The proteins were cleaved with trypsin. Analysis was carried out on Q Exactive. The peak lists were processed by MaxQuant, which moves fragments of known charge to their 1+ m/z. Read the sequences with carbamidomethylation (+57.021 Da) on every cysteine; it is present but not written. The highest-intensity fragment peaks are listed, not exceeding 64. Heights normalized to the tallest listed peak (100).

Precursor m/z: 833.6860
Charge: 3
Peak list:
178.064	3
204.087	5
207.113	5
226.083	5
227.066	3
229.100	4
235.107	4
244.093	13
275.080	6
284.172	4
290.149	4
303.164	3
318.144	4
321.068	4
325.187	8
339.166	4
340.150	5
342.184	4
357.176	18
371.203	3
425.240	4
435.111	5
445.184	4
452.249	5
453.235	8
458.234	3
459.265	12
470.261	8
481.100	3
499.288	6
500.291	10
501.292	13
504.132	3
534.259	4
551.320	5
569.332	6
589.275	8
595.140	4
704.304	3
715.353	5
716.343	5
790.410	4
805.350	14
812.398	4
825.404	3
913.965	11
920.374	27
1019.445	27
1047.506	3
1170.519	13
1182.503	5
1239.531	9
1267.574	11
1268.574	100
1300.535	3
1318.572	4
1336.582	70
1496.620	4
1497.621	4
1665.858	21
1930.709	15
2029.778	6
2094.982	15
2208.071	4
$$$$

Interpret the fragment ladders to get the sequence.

A precursor at m/z 833.6860 with charge 3+ means a neutral mass of 2498.036 Da.

Series: y; read from: C-terminus; start: water plus a proton (19.018):
y2 284.172: +265.154 = a gap, perhaps H + K
y3 371.203: +87.031 = S
y4 458.234: +87.031 = S
y5 589.275: +131.041 = M
y6 704.304: +115.029 = D
y7 805.350: +101.046 = T
y8 920.374: +115.024 = D
y9 1019.445: +99.071 = V
y10 1182.503: +163.058 = Y
y11 1239.531: +57.028 = G
y12 1336.582: +97.051 = P
y13 1496.620: +160.038 = C(+57.02)
y? 1930.709: +434.089 = residues not identified by this step
y? 2029.778: +99.069 = V
Final y -> MH+: 469.27 = residues not identified by this step

b fragments, read from the N-terminus, starting with one proton (1.007):
b2 244.093: +243.086 = a gap, perhaps D + Q, or E + N, or G + W
b3 357.176: +113.083 = L/I
b4 470.261: +113.085 = L/I
b5 569.332: +99.071 = V

These steps get as far as {243.086}LLV{434.089}CPGYVDTDMSS{265.154}, leaving the gaps open. L = Leu or Ile.

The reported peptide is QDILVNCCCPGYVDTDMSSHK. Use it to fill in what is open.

243.086: QD, 243.086 by calculation
434.089: NC[+57.0215]C[+57.0215], 434.104 by calculation
265.154: HK, 265.154 by calculation
The whole peptide comes to 2498.033 Da, against 2498.036 measured.

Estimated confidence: 99%
Interpreted peaks: 1336.582 is y12, 1019.445 is y9, 920.374 is y8, 357.176 is b3, 1930.709 is y16, 805.350 is y7, 244.093 is b2, 1239.531 is y11, 470.261 is b4, 453.235 is b4-NH3, 589.275 is y5, 2029.778 is y17, 275.080 is internal NC, 569.332 is b5, 340.150 is b3-NH3, 1182.503 is y10, 551.320 is b5-H2O, 452.249 is b4-H2O, 435.111 is internal NCC, 226.083 is b2-H2O, 1318.572 is y12-H2O, 284.172 is y2, 339.166 is b3-H2O, 1497.621 is y13 isotope, 1496.620 is y13, 595.140 is internal NCCC, 318.144 is internal PGY, 321.068 is internal CC, 704.304 is y6, 458.234 is y4, 481.100 is internal CCC, 227.066 is b2-NH3, 371.203 is y3